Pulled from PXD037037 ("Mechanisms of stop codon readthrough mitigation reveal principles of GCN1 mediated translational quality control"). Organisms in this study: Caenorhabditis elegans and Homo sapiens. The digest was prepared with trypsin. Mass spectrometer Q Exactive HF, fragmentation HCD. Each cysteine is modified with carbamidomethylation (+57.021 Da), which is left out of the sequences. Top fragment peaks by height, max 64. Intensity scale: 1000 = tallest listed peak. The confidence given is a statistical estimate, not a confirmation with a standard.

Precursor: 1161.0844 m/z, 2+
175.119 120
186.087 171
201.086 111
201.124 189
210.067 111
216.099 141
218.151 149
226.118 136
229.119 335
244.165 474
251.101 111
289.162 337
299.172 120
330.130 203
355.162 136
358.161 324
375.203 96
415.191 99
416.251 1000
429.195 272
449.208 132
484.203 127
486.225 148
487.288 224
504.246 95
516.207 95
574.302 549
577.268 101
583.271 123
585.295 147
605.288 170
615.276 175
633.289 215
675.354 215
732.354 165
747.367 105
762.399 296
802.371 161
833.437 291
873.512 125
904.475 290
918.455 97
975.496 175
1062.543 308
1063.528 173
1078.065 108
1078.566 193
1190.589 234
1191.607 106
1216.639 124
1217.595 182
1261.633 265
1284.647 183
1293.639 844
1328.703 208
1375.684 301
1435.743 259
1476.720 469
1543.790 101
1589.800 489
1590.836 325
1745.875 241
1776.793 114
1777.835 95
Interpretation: VEEAFGVLTNAQSAAASTSAPTAK (99%)
Modified residues: none; Calculated mass: 2320.1547 Da; Precursor mass error: -0.2 ppm; Explained intensity: 52%; Backbone bonds with an ion: 18 of 23; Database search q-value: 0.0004; Protein match: Polyadenylate-binding protein (pab-2, Q19579); Position in protein: 668-691; Species: Caenorhabditis elegans; Observed mass: 2320.154 Da; Residues whose order the peaks leave open: V1-E2, S17-S19, P21-T22, A23-K24
Identified fragments: 186.087: int NA | 201.086: int EA | 201.124: a2+ | 216.099: int TN | 218.151: y2+ | 229.119: b2+ | 330.130: int EEA | 358.161: b3+ | 375.203: int AFGV | 415.191: int TNAQ | 416.251: y4+ | 429.195: b4+ | 487.288: y5+ | 605.288: a6+ | 615.276: b6-H2O+ | 633.289: b6+ | 732.354: b7+ | 762.399: y8+ | 833.437: y9+ | 904.475: y10+ | 975.496: y11+ | 1062.543: y12+ | 1190.589: y13+ | 1261.633: y14+ | 1375.684: y15+ | 1476.720: y16+ | 1589.800: y17+ | 1745.875: y19+